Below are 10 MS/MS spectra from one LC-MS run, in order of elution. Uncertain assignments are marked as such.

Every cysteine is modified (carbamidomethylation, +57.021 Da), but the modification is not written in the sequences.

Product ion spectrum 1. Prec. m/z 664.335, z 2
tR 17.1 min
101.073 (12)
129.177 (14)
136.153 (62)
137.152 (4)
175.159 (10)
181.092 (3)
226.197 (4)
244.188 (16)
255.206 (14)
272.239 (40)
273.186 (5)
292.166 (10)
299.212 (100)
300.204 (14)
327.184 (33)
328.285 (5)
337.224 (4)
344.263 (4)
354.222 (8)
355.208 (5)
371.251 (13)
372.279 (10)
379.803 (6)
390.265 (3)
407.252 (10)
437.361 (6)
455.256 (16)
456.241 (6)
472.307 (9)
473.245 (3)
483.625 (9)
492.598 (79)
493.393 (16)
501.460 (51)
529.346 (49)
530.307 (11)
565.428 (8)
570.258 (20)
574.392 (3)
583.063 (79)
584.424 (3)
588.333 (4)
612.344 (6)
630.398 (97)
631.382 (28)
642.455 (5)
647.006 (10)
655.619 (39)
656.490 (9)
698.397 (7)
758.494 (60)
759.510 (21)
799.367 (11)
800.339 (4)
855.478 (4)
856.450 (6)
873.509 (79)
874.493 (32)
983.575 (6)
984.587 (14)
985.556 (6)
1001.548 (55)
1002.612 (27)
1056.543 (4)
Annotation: 455.26 -> y4-NH3+ | 612.34 -> y6-H2O+ | 799.37 -> b6+ | 855.48 -> y8-H2O+ | 856.45 -> y8-NH3+ | 1001.55 -> y9+
Peptide matches:
1. YYQDKTGTVPR, low
Observed mass: 1326.655 Da

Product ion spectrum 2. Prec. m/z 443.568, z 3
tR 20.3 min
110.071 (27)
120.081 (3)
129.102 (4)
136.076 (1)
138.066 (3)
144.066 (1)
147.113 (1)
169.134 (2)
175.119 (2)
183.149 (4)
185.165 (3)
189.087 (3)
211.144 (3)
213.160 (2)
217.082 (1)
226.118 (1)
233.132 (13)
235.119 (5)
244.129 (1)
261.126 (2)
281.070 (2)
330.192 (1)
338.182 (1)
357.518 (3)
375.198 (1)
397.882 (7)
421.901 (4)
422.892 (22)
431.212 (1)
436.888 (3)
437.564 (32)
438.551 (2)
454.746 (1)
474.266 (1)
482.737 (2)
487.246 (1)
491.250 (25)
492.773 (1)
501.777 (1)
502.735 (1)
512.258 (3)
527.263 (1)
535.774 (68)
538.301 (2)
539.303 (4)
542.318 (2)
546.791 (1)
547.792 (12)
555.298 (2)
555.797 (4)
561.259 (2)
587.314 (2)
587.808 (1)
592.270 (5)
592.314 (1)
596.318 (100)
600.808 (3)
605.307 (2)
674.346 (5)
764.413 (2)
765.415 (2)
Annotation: 110.07 -> H immonium | 136.08 -> Y immonium | 175.12 -> y1+ | 183.15 -> int PL-CO | 211.14 -> int PL | 235.12 -> b2+ | 330.19 -> b3-H2O+ | 397.88 -> y10+++ | 437.56 -> p-H2O+++ | 482.74 -> y8-NH3++ | 491.25 -> y8++ | 547.79 -> y9++ | 587.31 -> y10-H2O++ | 587.81 -> y10-NH3++ | 596.32 -> y10++
Peptide matches:
1. HPLPYATRMSR, high
Mods: none; Chemical formula: C58H93N19O15S; Share of listed intensity explained: 53%; Observed mass: 1327.682 Da; Residues the ladder does not order: P4-S10

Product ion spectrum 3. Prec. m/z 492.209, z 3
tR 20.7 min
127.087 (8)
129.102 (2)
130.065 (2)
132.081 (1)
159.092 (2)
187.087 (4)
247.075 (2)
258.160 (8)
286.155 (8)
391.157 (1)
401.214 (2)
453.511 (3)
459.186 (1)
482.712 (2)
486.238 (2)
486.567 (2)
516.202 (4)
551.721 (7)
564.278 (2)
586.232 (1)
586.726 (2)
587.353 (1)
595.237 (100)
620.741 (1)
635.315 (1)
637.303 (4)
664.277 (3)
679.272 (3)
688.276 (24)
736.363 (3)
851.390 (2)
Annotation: 159.09 -> W immonium | 258.16 -> a2+ | 286.16 -> b2+ | 459.19 -> y10+++ | 516.20 -> y7++ | 551.72 -> y8++ | 586.23 -> y9-H2O++ | 586.73 -> y9-NH3++ | 595.24 -> y9++ | 679.27 -> y10-H2O++ | 688.28 -> y10++
Peptide matches:
1. VWSAGCCCRYR, high
Mods: only the fixed ones; Chemical formula: C60H91N21O17S3; Share of listed intensity explained: 77%; Observed mass: 1473.605 Da; Residues the ladder does not order: G5-R11

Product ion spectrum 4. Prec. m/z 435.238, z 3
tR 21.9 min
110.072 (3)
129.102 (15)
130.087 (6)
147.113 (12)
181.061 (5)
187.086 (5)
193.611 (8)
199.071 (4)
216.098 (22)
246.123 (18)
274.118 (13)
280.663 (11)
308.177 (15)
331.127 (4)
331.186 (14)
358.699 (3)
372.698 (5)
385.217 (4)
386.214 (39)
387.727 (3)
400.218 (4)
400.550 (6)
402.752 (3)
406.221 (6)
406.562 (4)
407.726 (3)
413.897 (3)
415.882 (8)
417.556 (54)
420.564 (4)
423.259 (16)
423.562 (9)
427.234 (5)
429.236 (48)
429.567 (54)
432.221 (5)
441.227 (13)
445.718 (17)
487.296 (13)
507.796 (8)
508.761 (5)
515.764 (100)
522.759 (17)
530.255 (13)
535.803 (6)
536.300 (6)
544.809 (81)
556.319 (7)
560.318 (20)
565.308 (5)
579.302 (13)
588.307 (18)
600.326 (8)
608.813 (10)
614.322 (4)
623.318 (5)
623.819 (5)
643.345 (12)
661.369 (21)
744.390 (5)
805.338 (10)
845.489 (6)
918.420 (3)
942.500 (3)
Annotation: 110.07 -> H immonium | 129.10 -> y1-H2O+ | 130.09 -> y1-NH3+ | 147.11 -> y1+ | 199.07 -> b2-NH3+ | 216.10 -> b2+ | 280.66 -> y4++ | 331.13 -> b3+ | 331.19 -> y5++ | 372.70 -> b7++ | 387.73 -> y6++ | 423.26 -> y3+ | 429.24 -> p-H2O+++ | 429.57 -> p-NH3+++ | 432.22 -> b8-H2O++ | 441.23 -> b8++ | 487.30 -> y8++ | 522.76 -> b9++ | 530.26 -> b5+ | 535.80 -> y9-H2O++ | 536.30 -> y9-NH3++ | 544.81 -> y9++ | 560.32 -> y4+ | 579.30 -> b10++ | 600.33 -> y10-NH3++ | 643.35 -> b6+ | 661.37 -> y5+ | 744.39 -> b7+ | 845.49 -> y7+
Peptide matches:
1. SQDKAITHYLK, very high
Mods: none; Chemical formula: C58H94N16O18; Share of listed intensity explained: 52%; Observed mass: 1302.692 Da; Residues the ladder does not order: S1-Q2

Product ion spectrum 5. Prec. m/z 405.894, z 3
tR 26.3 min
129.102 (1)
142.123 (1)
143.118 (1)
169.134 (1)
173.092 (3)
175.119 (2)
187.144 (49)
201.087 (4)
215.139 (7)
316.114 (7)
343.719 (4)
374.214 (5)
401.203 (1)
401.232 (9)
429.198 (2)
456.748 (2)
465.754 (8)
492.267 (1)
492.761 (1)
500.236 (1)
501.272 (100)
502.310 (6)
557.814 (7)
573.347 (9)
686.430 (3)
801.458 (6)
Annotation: 173.09 -> int AE-CO | 175.12 -> y1+ | 187.14 -> a2+ | 201.09 -> int AE | 215.14 -> b2+ | 316.11 -> int AED | 343.72 -> y6++ | 374.21 -> y3+ | 401.23 -> y7++ | 429.20 -> int IAED | 456.75 -> y8-H2O++ | 465.75 -> y8++ | 492.27 -> y9-H2O++ | 492.76 -> y9-NH3++ | 501.27 -> y9++ | 502.31 -> y4+ | 557.81 -> y10++ | 573.35 -> y5+ | 686.43 -> y6+ | 801.46 -> y7+
Peptide matches:
1. TIAEDLAKAQR, very high
Mods: none; Chemical formula: C51H90N16O18; Share of listed intensity explained: 97%; Observed mass: 1214.660 Da; Residues the ladder does not order: A9-Q10

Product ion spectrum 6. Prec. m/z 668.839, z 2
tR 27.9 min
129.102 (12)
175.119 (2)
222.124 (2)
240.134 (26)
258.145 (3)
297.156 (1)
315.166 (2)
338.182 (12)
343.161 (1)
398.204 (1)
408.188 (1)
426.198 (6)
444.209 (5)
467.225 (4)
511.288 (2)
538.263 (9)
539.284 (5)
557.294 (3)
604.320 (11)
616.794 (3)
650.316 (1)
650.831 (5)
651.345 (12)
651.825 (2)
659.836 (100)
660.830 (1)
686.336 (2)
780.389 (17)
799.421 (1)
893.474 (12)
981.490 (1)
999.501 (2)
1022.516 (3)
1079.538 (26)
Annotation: 175.12 -> y1+ | 240.13 -> b2-H2O+ | 258.15 -> b2+ | 297.16 -> b3-H2O+ | 315.17 -> b3+ | 338.18 -> y2+ | 426.20 -> b4-H2O+ | 444.21 -> b4+ | 467.23 -> y3+ | 538.26 -> y4+ | 539.28 -> b5-H2O+ | 557.29 -> b5+ | 604.32 -> y10++ | 651.35 -> y5+ | 659.84 -> p-H2O++ | 686.34 -> b6+ | 780.39 -> y6+ | 799.42 -> b7+ | 893.47 -> y7+ | 981.49 -> b9-H2O+ | 999.50 -> b9+ | 1022.52 -> y8+ | 1079.54 -> y9+
Peptide matches:
1. EKGEIELAEYR, very high
Mods: none; Chemical formula: C58H93N15O21; Share of listed intensity explained: 89%; Observed mass: 1335.663 Da; Residues the ladder does not order: none

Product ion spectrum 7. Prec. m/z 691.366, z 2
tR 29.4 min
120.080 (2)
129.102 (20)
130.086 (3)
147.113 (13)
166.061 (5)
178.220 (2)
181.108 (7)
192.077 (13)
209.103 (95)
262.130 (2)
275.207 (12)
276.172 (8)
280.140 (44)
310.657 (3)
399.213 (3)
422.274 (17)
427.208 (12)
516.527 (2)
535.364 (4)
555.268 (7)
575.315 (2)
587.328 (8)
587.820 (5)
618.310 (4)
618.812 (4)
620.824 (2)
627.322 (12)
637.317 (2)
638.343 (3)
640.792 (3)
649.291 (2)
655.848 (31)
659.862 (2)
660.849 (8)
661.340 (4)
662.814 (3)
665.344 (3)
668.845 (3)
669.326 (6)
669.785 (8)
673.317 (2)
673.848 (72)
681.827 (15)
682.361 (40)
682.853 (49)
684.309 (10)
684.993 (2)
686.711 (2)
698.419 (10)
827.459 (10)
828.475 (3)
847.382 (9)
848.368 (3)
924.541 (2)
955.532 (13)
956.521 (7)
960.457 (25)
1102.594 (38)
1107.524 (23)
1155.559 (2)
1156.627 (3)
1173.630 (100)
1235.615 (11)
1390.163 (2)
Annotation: 120.08 -> F immonium | 129.10 -> y1-H2O+ | 130.09 -> y1-NH3+ | 147.11 -> y1+ | 181.11 -> a2+ | 209.10 -> b2+ | 262.13 -> b3-H2O+ | 275.21 -> y2+ | 276.17 -> int FK | 280.14 -> b3+ | 399.21 -> a4+ | 422.27 -> y3+ | 427.21 -> b4+ | 535.36 -> y4+ | 555.27 -> b5+ | 618.31 -> b10++ | 618.81 -> b10++ 13C | 655.85 -> y10++ | 682.36 -> p-H2O++ | 682.85 -> p-NH3++ | 684.31 -> b6+ | 698.42 -> y5+ | 827.46 -> y6+ | 847.38 -> b7+ | 955.53 -> y7+ | 960.46 -> b8+ | 1102.59 -> y8+ | 1107.52 -> b9+ | 1173.63 -> y9+ | 1235.62 -> b10+
Peptide matches:
1. AHAFQEYIFKK, very high
Mods: none; Chemical formula: C67H96N16O16; Share of listed intensity explained: 74%; Observed mass: 1380.717 Da; Residues the ladder does not order: none

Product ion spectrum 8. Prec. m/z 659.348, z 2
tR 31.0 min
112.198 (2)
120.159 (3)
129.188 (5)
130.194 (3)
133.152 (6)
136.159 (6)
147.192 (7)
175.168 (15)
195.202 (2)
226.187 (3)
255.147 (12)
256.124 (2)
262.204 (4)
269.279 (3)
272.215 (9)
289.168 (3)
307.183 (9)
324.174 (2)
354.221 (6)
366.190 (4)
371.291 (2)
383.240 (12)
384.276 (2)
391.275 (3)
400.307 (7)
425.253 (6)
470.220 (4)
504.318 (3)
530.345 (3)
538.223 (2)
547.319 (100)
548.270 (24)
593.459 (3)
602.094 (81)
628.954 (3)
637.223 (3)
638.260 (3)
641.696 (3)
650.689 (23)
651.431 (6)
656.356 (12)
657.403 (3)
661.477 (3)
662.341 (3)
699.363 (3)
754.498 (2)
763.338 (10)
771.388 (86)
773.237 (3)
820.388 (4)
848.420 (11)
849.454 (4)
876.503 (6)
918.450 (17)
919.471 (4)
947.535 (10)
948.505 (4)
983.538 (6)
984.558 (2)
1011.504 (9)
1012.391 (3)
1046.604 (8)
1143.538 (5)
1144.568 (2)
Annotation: 771.39 -> b7+
Peptide matches:
1. DRVALTDFPQR, low
Observed mass: 1316.681 Da

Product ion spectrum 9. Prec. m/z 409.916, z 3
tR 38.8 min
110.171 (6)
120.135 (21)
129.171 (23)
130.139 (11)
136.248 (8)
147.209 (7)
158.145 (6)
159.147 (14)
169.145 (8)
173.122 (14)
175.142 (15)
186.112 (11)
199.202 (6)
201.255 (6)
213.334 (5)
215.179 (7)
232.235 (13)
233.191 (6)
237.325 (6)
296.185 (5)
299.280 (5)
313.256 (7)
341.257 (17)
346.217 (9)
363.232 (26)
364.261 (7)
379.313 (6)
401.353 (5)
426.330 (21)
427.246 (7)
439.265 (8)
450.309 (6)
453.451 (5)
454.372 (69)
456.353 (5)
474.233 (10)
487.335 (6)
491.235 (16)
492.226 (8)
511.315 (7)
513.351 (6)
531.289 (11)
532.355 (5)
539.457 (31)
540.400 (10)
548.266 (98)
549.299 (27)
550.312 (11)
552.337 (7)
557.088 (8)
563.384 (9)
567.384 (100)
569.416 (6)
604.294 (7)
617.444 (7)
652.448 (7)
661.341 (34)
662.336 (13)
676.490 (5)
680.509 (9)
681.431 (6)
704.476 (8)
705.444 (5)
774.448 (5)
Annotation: 491.24 -> y4+ | 548.27 -> y5+ | 661.34 -> y6+
Peptide matches:
1. RALILLGQMGR, high
Mods: none; Chemical formula: C53H98N18O13S; Share of listed intensity explained: 17%; Observed mass: 1226.726 Da; Residues the ladder does not order: R1-L5, Q8-R11

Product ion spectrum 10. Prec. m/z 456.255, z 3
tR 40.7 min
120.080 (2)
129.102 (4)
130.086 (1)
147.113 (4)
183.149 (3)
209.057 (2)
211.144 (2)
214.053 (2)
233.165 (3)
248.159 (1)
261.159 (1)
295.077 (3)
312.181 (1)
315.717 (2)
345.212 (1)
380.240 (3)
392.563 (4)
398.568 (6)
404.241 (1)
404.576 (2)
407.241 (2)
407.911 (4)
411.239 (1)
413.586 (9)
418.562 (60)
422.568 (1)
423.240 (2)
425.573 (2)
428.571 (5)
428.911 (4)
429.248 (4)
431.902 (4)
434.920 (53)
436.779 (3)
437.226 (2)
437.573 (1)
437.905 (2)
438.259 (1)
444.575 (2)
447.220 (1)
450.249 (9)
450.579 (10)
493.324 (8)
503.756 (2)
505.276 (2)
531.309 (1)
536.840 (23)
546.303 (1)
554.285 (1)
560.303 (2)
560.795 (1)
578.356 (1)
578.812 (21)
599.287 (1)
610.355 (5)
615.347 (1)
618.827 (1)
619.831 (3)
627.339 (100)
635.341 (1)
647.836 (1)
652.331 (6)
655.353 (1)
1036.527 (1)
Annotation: 120.08 -> F immonium | 129.10 -> y1-H2O+ | 130.09 -> y1-NH3+ | 147.11 -> y1+ | 183.15 -> a2+ | 211.14 -> b2+ | 418.56 -> y10+++ | 450.25 -> p-H2O+++ | 450.58 -> p-NH3+++ | 505.28 -> y8++ | 578.81 -> y9++ | 618.83 -> y10-NH3++ | 627.34 -> y10++
Peptide matches:
1. IPFVREYLMAK, high
Mods: none; Chemical formula: C65H103N15O15S; Share of listed intensity explained: 52%; Observed mass: 1365.743 Da; Residues the ladder does not order: V4-A10

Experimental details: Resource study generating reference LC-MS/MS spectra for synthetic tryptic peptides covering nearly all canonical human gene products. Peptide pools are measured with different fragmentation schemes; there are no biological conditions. Sample conditions: run type: standard. For these spectra the fragmentation method was HCD. The sample consists of synthetic peptides.